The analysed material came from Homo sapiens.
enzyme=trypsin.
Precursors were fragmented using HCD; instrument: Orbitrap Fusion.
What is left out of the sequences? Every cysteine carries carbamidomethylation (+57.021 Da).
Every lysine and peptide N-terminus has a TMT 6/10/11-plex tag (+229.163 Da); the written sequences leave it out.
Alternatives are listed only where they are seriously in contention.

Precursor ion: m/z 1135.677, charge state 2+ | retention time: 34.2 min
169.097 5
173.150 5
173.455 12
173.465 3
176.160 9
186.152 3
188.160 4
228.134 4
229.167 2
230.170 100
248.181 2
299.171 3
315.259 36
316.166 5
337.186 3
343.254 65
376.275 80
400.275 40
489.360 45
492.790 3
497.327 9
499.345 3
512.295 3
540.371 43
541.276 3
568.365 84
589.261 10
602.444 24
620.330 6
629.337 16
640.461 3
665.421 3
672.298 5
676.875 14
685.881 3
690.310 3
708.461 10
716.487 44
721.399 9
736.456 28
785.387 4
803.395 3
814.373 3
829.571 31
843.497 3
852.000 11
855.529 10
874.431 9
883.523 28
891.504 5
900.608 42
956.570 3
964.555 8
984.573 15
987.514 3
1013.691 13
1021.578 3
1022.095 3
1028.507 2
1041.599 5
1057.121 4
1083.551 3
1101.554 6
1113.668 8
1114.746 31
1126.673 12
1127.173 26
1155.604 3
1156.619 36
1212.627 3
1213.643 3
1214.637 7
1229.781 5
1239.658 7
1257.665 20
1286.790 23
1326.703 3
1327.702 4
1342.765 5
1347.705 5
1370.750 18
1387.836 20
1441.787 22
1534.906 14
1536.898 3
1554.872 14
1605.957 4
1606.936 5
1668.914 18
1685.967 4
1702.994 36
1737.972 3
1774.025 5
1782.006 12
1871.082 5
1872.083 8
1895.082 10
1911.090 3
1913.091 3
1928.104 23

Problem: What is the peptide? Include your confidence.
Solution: IGPAPAFTGDTIALNIIK
Conf.: almost certain
Not ruled out: none

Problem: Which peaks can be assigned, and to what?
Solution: {"int(PA)": 169.097, "int(LN)": 228.134, "intact tag": 230.170, "int(ALN)": 299.171, "a1": 315.259, "int(PAF)": 316.166, "int(PAPA)": 337.186, "b1": 343.254, "y1": 376.275, "b2": 400.275, "y2": 489.360, "b3": 497.327, "a4": 540.371, "b4": 568.365, "int(PAFTGD)": 589.261, "y3": 602.444, "b5": 665.421, "a6": 708.461, "y4": 716.487, "b6": 736.456, "y5": 829.571, "y14^2+": 852.000, "a7": 855.529, "b7": 883.523, "y6": 900.608, "a8": 956.570, "y17^2+": 964.555, "b8": 984.573, "y7": 1013.691, "b9": 1041.599, "y8": 1114.746, "parent-18^2+": 1126.673, "parent-17^2+": 1127.173, "b10": 1156.619, "b11-18": 1239.658, "b11": 1257.665, "y10": 1286.790, "a12": 1342.765, "b12": 1370.750, "y11": 1387.836, "b13": 1441.787, "y12": 1534.906, "b14": 1554.872, "b15": 1668.914, "y14-17": 1685.967, "y14": 1702.994, "y15": 1774.025, "b16": 1782.006, "y16": 1871.082, "y16 M+1": 1872.083, "b17": 1895.082, "y17-17": 1911.090, "y17": 1928.104}

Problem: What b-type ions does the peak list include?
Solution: b1, b2, b3, b4, b5, b6, b7, b8, b9, b10, b11, b12, b13, b14, b15, b16 and b17.